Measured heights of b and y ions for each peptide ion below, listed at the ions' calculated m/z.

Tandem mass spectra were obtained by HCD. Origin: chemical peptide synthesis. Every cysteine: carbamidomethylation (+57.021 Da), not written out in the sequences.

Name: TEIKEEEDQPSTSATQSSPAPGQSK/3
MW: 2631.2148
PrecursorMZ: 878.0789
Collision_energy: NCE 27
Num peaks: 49
147.113 2 y1
231.098 16 b2
234.145 12 y2
342.687 6 y7++
344.182 7 b3
362.203 2 y3
386.203 1 y8++
419.225 4 y4
472.277 1 b4
487.719 1 b8++
516.278 100 y5
544.273 5 y11++
551.749 7 b9++
587.315 6 y6
600.275 4 b10++
601.319 5 b5
643.791 4 b11++
673.831 2 y14++
684.367 75 y7
694.315 2 b12++
730.362 8 b6
737.831 2 b13++
765.873 35 y16++
771.400 39 y8
823.873 5 b15++
858.432 53 y9
887.903 4 b16++
931.419 6 b17++
951.937 1 y19++
974.431 13 b8
974.935 2 b18++
986.490 18 y10
1016.459 2 y20++
1058.979 3 b20++
1087.538 32 y11
1102.490 50 b9
1145.027 1 y22++
1158.575 12 y12
1199.543 1 b10
1201.570 2 y23++
1245.607 10 y13
1286.575 4 b11
1346.655 4 y14
1387.622 3 b12
1433.687 2 y15
1474.654 3 b13
1530.740 3 y16
1545.692 5 b14
1646.739 3 b15

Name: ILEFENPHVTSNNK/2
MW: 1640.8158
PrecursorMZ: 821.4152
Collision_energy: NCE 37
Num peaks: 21
147.113 15 y1
227.175 100 b2
261.156 25 y2
356.218 40 b3
375.199 14 y3
400.206 13 y7++
448.733 11 y8++
462.231 31 y4
503.286 5 b4
563.278 65 y5
632.329 5 b5
662.347 40 y6
708.331 8 y12++
746.372 5 b6
799.406 38 y7
896.458 82 y8
980.484 7 b8
1010.501 13 y9
1139.544 14 y10
1286.612 17 y11
1415.655 13 y12

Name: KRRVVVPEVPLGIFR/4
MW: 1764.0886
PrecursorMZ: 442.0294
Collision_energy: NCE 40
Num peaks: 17
175.119 13 y1
221.156 1 b3++
279.192 1 b7+++
320.224 2 b5++
322.187 6 y2
351.719 5 y6++
369.758 14 b6++
418.285 5 b7++
435.271 3 y3
482.806 100 b8++
492.293 46 y4
532.340 20 b9++
605.377 19 y5
639.441 1 b5
702.430 16 y6
738.510 1 b6
964.605 4 b8

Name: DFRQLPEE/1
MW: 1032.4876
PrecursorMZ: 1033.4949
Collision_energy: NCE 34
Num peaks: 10
263.103 8 b2
277.103 2 y2
374.156 37 y3
419.204 36 b3
487.240 9 y4
547.262 14 b4
660.346 14 b5
771.400 9 y6
886.442 11 b7
918.468 100 y7

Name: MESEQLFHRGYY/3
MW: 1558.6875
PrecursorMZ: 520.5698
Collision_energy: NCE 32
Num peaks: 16
182.081 20 y1
261.090 24 b2
345.145 37 y2
348.167 7 y5++
421.701 9 y6++
478.243 10 y7++
542.272 14 y8++
558.267 34 y4
605.224 4 b5
606.793 21 y9++
650.309 83 y10++
695.326 83 y5
714.831 62 y11++
842.394 100 y6
955.478 56 y7
1083.537 17 y8

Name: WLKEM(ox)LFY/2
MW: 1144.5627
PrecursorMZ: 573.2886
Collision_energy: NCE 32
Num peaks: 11
182.081 100 y1
300.171 11 b2
329.150 38 y2
352.675 10 b5++
409.217 9 b6++
557.308 5 b4
704.344 31 b5
817.428 54 b6
846.407 28 y6
959.491 12 y7
964.496 34 b7